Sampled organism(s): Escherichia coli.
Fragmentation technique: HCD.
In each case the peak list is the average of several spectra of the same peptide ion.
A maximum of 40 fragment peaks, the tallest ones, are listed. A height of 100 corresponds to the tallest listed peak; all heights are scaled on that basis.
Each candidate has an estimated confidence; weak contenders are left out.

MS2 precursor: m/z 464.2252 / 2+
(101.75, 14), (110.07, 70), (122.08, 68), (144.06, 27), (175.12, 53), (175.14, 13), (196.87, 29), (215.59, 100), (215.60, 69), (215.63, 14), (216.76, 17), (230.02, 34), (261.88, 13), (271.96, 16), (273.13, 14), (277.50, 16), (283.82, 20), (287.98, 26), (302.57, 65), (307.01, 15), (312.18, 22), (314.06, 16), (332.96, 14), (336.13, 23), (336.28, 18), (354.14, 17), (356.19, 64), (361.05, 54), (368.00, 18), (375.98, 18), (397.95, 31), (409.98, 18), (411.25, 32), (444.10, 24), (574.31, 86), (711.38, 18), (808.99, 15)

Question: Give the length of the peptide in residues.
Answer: It has 7 residues.

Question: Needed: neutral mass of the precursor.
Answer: 926.436 Da. Working: subtract the proton mass 1.00728 from the m/z, then multiply by 2.

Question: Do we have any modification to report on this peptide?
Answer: No, nothing to report.

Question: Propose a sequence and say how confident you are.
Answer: SEHYVHR (99%)

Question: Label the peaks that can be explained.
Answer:
  110.07 imm(H)
  175.12 y1
  312.18 y2
  336.13 b3-H2O
  354.14 b3
  356.19 y5(2+)
  411.25 y3
  574.31 y4
  711.38 y5